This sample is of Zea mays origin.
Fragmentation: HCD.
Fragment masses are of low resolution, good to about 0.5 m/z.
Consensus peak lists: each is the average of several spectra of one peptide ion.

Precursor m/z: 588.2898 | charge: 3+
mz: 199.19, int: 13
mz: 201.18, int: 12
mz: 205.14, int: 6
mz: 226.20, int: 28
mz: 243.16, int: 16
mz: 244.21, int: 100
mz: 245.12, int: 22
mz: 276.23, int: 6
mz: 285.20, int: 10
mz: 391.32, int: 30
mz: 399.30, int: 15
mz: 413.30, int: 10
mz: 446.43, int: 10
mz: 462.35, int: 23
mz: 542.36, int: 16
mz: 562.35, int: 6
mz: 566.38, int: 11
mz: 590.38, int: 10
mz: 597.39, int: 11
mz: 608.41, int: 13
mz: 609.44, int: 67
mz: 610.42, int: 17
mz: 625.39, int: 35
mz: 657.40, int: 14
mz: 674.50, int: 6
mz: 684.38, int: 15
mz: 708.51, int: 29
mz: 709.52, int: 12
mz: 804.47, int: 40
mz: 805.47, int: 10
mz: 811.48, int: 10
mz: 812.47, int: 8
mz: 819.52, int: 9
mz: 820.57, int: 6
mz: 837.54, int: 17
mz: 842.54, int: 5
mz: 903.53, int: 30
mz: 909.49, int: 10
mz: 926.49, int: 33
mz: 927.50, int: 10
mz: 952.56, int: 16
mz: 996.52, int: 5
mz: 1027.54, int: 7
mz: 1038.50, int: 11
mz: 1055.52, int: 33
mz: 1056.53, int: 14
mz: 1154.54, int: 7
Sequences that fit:
1. NQRPEWDEVFAFPK (very strong)
Mods: none
Explained intensity: 68%
Bonds covered: 10 of 13
Assigned peaks:
- y2, 244.21
- y3, 391.32
- y4, 462.35
- y5, 609.44
- y6, 708.51
- y7, 837.54
- y8, 952.56
- b2, 243.16
- b3, 399.30
- b5, 625.39
- b6, 811.48
- b7, 926.49
- b8, 1055.52
- b9, 1154.54
- y7-H2O, 819.52
- b5-NH3, 608.41
- b7-NH3, 909.49
- b8-NH3, 1038.50
- a5, 597.39
- a8, 1027.54
- b2-NH3 or y2-H2O, 226.20
- y5 isotope, 610.42
- y6 isotope, 709.52
- b7 isotope, 927.50
- b8 isotope, 1056.53